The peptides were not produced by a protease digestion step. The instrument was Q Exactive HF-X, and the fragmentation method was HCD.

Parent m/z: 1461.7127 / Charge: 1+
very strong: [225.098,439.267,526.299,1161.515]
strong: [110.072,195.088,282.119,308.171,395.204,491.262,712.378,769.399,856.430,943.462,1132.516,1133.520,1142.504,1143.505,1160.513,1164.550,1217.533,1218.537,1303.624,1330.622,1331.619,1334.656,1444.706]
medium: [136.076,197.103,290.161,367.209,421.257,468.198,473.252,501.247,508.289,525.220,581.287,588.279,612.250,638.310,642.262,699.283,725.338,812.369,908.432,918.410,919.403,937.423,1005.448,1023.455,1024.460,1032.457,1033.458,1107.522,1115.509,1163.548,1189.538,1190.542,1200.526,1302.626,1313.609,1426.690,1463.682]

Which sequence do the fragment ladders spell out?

The uncharged mass of the precursor at m/z 1461.7127 (1+) is 1460.705 Da.

y series read C-terminus first; origin at water plus a proton (19.018):
y? 439.267: +420.249 = a gap, not read here
y? 526.299: +87.032 = S
y? 712.378: +186.079 = W
y? 769.399: +57.021 = G
y? 856.430: +87.031 = S
y? 943.462: +87.032 = S
y? 1163.548: +220.086 = a gap that may be G + Y (this step gives no order)
Intact peptide (MH+) less the final y ion: 298.16 = a gap, not read here

Take a proton (1.007) as the start and read the b series from the N-terminus:
b? 1023.455: +1022.448 = a gap, not read here
b? 1160.513: +137.058 = H
b? 1217.533: +57.020 = G
b? 1330.622: +113.089 = L/I
What remains between the final b ion and the whole peptide (MH+, less water)? 113.08 = L/I

These steps get as far as {298.16}{220.086}SSGWSHGLL, leaving the gaps open. L is written for L/I.

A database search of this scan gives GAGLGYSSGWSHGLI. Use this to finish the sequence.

298.16 = GAGL (calculated 298.164)
220.086 = GY (calculated 220.085)
Peptide mass: 1460.705 Da (calculated).

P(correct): 0.99
Ion assignments: immonium H at 110.072; immonium Y at 136.076; int SHG at 282.119; int HGL at 308.171; int SHGL at 395.204; y4-H2O+ at 421.257; y4+ at 439.267; int GWSH at 468.198; y5+ at 526.299; b7-H2O+ at 588.279; y6+ at 712.378; y7+ at 769.399; y8+ at 856.430; b10-H2O+ at 918.410; y9+ at 943.462; b11-H2O+ at 1005.448; b11+ at 1023.455; b11+ iso1 at 1024.460; a12+ at 1132.516; a12+ iso1 at 1133.520; b12-H2O+ at 1142.504; b12+ at 1160.513; y11+ at 1163.548; a13+ at 1189.538; a13+ iso1 at 1190.542; b13+ at 1217.533; a14+ at 1302.626; b14+ at 1330.622